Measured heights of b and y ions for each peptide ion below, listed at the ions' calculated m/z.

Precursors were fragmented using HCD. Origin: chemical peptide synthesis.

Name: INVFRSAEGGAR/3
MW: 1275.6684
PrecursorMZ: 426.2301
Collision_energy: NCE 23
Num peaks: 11
175.119 1 y1
228.134 20 b2
303.178 1 y3
327.203 2 b3
359.206 3 b6^2+
360.199 9 y4
402.210 7 y8^2+
475.744 37 y9^2+
489.242 5 y5
525.278 84 y10^2+
582.299 100 y11^2+

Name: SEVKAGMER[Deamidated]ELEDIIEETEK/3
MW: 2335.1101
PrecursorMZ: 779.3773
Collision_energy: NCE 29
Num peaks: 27
147.113 3 y1
217.082 56 b2
258.145 3 b5^2+
276.155 7 y2
316.150 15 b3
377.203 20 y3
444.245 3 b4
495.240 10 b9^2+
506.246 23 y4
515.282 8 b5
559.761 13 b10^2+
572.304 3 b6
616.303 11 b11^2+
635.288 62 y5
703.344 13 b7
738.338 14 b13^2+
748.372 100 y6
832.387 22 b8
861.456 34 y7
976.483 85 y8
989.472 8 b9
1060.525 3 y18^2+
1105.526 87 y9
1118.515 25 b10
1218.610 34 y10
1347.653 13 y11
1475.668 2 b13

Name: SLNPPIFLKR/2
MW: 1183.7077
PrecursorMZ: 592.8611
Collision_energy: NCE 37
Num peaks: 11
175.119 42 y1
201.123 40 b2
303.214 5 y2
315.166 7 b3
387.255 43 y6^2+
435.782 72 y7^2+
563.366 29 y4
676.450 14 y5
773.503 80 y6
870.556 100 y7
984.599 25 y8

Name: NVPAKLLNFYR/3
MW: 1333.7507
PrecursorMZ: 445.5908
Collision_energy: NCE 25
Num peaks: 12
175.119 1 y1
214.119 10 b2
338.182 1 y2
477.282 11 y7^2+
485.251 2 y3
512.801 8 y8^2+
561.327 100 y9^2+
599.294 6 y4
712.378 10 y5
825.462 11 y6
953.557 4 y7
1024.594 2 y8

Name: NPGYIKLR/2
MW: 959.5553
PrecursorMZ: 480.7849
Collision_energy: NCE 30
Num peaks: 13
175.119 2 y1
212.103 12 b2
269.124 3 b3
288.203 1 y2
346.726 1 y5^2+
375.237 10 y6^2+
416.298 10 y3
423.763 100 y7^2+
432.188 2 b4
529.382 19 y4
692.445 20 y5
749.467 33 y6
846.520 14 y7

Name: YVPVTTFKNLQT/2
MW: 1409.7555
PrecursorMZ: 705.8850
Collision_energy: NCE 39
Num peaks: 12
120.066 81 y1
248.124 58 y2
263.139 100 b2
360.192 15 b3
361.208 10 y3
475.251 8 y4
603.346 58 y5
750.414 25 y6
851.462 17 y7
952.510 37 y8
1051.578 8 y9
1148.631 8 y10

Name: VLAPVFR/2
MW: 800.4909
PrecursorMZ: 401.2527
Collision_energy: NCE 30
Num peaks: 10
175.119 16 y1
213.160 50 b2
259.658 35 y4^2+
284.197 3 b3
295.176 2 y5^2+
322.187 8 y2
421.256 11 y3
518.309 71 y4
589.346 100 y5
702.430 23 y6

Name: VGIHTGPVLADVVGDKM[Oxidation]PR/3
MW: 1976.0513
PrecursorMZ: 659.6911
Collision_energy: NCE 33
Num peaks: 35
157.097 3 b2
175.119 12 y1
272.172 17 y2
274.155 11 y4^2+
360.179 17 y6^2+
407.240 14 b4
409.713 30 y7^2+
419.207 8 y3
437.761 14 b9^2+
459.247 16 y8^2+
473.279 8 b10^2+
508.288 14 b5
516.761 10 y9^2+
530.793 32 b11^2+
547.302 32 y4
552.279 6 y10^2+
565.309 10 b6
608.821 9 y11^2+
662.329 16 y5
706.882 8 y13^2+
719.350 100 y6
735.393 23 y14^2+
761.430 60 b8
785.917 31 y15^2+
818.419 61 y7
854.446 12 y16^2+
874.515 23 b9
917.487 15 y8
945.552 9 b10
1032.514 21 y9
1060.579 65 b11
1103.551 19 y10
1159.647 16 b12
1216.635 7 y11
1258.715 3 b13

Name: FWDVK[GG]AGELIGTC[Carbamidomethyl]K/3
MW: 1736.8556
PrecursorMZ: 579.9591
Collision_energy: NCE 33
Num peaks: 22
147.113 10 y1
307.143 26 y2
334.155 33 b2
408.191 15 y3
439.226 2 y8^2+
449.182 33 b3
465.213 100 y4
548.250 5 b4
578.297 60 y5
595.814 18 y10^2+
645.348 8 y11^2+
691.381 26 y6
702.861 4 y12^2+
790.388 4 b5
795.901 3 y13^2+
820.423 7 y7
861.425 3 b6
877.445 44 y8
948.482 41 y9
1047.489 7 b8
1160.573 3 b9
1190.620 7 y10